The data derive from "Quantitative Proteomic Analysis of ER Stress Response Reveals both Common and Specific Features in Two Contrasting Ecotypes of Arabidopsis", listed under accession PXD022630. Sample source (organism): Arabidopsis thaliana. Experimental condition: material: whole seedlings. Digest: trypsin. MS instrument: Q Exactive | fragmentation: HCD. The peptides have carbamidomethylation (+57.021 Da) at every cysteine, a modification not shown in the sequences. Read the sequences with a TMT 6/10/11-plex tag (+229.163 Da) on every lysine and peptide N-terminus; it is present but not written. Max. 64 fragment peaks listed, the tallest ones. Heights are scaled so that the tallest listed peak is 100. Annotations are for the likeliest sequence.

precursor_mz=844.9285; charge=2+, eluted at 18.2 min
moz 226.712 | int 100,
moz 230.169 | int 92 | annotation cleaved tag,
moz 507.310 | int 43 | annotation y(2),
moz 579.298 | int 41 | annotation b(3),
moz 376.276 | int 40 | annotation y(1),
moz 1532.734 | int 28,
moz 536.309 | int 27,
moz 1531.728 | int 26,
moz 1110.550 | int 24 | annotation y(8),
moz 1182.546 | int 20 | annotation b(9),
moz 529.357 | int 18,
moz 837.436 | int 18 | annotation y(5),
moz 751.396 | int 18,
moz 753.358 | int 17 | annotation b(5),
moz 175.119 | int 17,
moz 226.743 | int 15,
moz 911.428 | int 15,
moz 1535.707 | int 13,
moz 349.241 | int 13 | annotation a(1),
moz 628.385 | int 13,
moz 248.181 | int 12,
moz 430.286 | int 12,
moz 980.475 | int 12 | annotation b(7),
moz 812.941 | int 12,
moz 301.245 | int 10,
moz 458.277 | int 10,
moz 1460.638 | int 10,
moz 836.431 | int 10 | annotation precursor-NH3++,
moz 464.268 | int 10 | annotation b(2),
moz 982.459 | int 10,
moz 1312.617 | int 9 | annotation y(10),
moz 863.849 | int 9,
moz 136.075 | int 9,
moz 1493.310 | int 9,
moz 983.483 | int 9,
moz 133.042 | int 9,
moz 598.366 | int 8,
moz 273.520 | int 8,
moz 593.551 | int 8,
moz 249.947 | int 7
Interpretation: FSDSSVQSDMK
Assignment confidence: 99%
Other candidates: none in contention
Chemical formula: C66[13C]8H119N15[15N]2O25S | Monoisotopic mass: 1687.8493 Da | Matched intensity: 44% | Backbone bonds with an ion: 8 of 10 | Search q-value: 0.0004 | Precursor neutral mass: 1687.842 Da | Order not shown by the fragments: S8-D9